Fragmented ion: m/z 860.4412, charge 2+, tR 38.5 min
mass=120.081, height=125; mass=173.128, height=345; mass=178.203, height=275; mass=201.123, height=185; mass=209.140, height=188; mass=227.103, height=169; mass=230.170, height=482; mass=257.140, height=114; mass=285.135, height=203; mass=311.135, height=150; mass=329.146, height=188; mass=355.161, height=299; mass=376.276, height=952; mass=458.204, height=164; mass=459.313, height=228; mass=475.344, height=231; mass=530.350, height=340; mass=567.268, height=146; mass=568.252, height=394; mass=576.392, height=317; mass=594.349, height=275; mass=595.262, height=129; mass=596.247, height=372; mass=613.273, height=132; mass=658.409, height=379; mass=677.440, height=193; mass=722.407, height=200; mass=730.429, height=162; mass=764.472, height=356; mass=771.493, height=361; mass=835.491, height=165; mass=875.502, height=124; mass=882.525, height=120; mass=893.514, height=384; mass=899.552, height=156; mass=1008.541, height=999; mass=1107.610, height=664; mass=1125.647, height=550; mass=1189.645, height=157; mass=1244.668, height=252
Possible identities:
1. QAEFHVDESTTVK(tmt) - 99%
Modifications: a TMT 6/10/11-plex tag on K13; Molecular formula: C72[13C]4H119N18[15N]O26; Error: +0.0 ppm; Backbone bonds with an ion: 10 of 12; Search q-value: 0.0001; From protein: Alpha-1-antitrypsin 1-5 (Serpina1e, Q00898); Position in protein: 223-235; Precursor neutral mass: 1718.868 Da
Peaks accounted for:
mass=120.081, height=125 [Imm-F]; mass=173.128, height=345 [internal TV-CO]; mass=178.203, height=275 [?]; mass=201.123, height=185 [internal TV]; mass=209.140, height=188 [?]; mass=227.103, height=169 [?]; mass=230.170, height=482 [whole tag]; mass=257.140, height=114 [internal FH-CO]; mass=285.135, height=203 [internal FH]; mass=311.135, height=150 [b(3)-H2O]; mass=329.146, height=188 [b(3)]; mass=355.161, height=299 [?]; mass=376.276, height=952 [y(1)]; mass=458.204, height=164 [b(4)-H2O]; mass=459.313, height=228 [?]; mass=475.344, height=231 [y(2)]; mass=530.350, height=340 [?]; mass=567.268, height=146 [?]; mass=568.252, height=394 [?]; mass=576.392, height=317 [y(3)]; mass=594.349, height=275 [?]; mass=595.262, height=129 [b(5)-H2O]; mass=596.247, height=372 [b(5)-NH3]; mass=613.273, height=132 [b(5)]; mass=658.409, height=379 [?]; mass=677.440, height=193 [y(4)]; mass=722.407, height=200 [?]; mass=730.429, height=162 [?]; mass=764.472, height=356 [y(5)]; mass=771.493, height=361 [?]; mass=835.491, height=165 [?]; mass=875.502, height=124 [y(6)-H2O]; mass=882.525, height=120 [?]; mass=893.514, height=384 [y(6)]; mass=899.552, height=156 [?]; mass=1008.541, height=999 [y(7)]; mass=1107.610, height=664 [y(8)]; mass=1125.647, height=550 [?]; mass=1189.645, height=157 [?]; mass=1244.668, height=252 [y(9)]

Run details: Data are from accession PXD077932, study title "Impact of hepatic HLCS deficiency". Organism(s): Mus musculus. The sample: run type: fraction series; material: liver; genotype: Hlcs floxed; time: 24 h fasted; tmt mix: eGFP-injected control and iCre-injected Hlcs liver knockout; fraction: 6. For digestion, trypsin was used. Recorded with HCD fragmentation (instrument: Orbitrap Fusion Lumos).